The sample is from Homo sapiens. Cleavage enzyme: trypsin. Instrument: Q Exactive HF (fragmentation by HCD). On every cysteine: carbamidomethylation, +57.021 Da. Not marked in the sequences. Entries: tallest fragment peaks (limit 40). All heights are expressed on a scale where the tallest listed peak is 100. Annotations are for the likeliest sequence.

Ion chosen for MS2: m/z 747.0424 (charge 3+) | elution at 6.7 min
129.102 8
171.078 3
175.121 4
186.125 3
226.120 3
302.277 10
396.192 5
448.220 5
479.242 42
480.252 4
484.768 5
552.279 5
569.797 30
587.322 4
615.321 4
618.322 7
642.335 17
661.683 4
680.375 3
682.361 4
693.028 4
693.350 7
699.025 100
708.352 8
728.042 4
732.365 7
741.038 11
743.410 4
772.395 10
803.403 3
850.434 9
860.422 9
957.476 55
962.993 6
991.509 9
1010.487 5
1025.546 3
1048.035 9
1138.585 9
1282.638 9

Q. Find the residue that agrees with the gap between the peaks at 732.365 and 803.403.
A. The match is alanine (A): gap 71.038, residue mass 71.037.

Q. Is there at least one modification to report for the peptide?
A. Yes, as follows: oxidation on P3.

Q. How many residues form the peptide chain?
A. The peptide is 24 residues long.

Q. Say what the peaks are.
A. 171.08 int(P(ox)G); 175.12 y_1; 186.13 int(KG); 226.12 int(PQ); 448.22 y_4; 479.24 y_10^2+; 552.28 int(P(ox)GPQGV); 615.32 y_13^2+; 618.32 y_6; 699.03 y_22^3+; 708.35 y_15^2+; 732.37 y_7; 741.04 precursor-H2O^3+; 772.40 y_16^2+; 803.40 y_8; 850.43 y_18^2+; 860.42 y_9; 957.48 y_10; 962.99 y_20^2+; 991.51 y_21^2+; 1010.49 b_11; 1048.04 y_22^2+; 1282.64 b_14

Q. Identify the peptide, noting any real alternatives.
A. GSP(ox)GPQGVKGESGKPGANGLSGER [good, 90%]